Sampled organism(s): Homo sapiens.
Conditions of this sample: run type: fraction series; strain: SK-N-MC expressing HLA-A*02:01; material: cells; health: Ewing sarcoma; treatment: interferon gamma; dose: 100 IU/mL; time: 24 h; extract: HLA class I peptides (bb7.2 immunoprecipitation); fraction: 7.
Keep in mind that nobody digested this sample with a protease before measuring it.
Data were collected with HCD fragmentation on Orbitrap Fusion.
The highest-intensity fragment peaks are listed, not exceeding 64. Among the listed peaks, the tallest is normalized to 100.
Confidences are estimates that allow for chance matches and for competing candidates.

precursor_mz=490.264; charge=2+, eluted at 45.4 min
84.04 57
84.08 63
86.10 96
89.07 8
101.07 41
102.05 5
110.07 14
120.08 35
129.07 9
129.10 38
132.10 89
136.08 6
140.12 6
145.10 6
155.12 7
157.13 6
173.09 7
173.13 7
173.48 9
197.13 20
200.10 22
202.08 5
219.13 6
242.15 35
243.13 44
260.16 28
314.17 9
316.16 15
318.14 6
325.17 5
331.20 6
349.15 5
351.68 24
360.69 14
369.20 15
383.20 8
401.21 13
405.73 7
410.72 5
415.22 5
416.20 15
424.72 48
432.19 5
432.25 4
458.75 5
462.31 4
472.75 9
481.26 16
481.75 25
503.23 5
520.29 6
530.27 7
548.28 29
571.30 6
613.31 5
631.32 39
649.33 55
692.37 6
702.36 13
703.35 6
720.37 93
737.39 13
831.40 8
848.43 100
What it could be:
1. KANSFTAQL [confident]
Modified residues: none
Theoretical neutral mass: 978.5134 Da
Intensity explained: 82%
Bonds covered: 5 of 8
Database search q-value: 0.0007
Protein: Chemerin-like receptor 2 (CMKLR2, P46091)
Taxon: Homo sapiens
Precursor neutral mass: 978.513 Da
Order not shown by the fragments: K1-S4
Identified fragments: {"y1": 132.10, "y2": 260.16, "y3": 331.20, "y4": 432.25, "b4": 401.21, "b5": 548.28, "b6": 649.33, "b6^2": 325.17, "b7": 720.37, "b7^2": 360.69, "b8": 848.43, "b8^2": 424.72, "y2-18": 242.15, "y2-17": 243.13, "y3-17": 314.17, "y4-17": 415.22, "b4-18": 383.20, "b5-18": 530.27, "b6-18": 631.32, "b6-18^2": 316.16, "b7-18": 702.36, "b7-18^2": 351.68, "b8-17": 831.40, "b8-17^2": 416.20, "a5": 520.29, "a7": 692.37, "parent-18^2": 481.26, "parent-17^2": 481.75, "int TA-28": 145.10, "int TA": 173.09, "int AQ": 200.10, "int NS": 202.08, "int NSF": 349.15, "imm Q-17": 84.04, "imm K-17": 84.08, "imm L/I": 86.10, "imm Q": 101.07, "imm F": 120.08}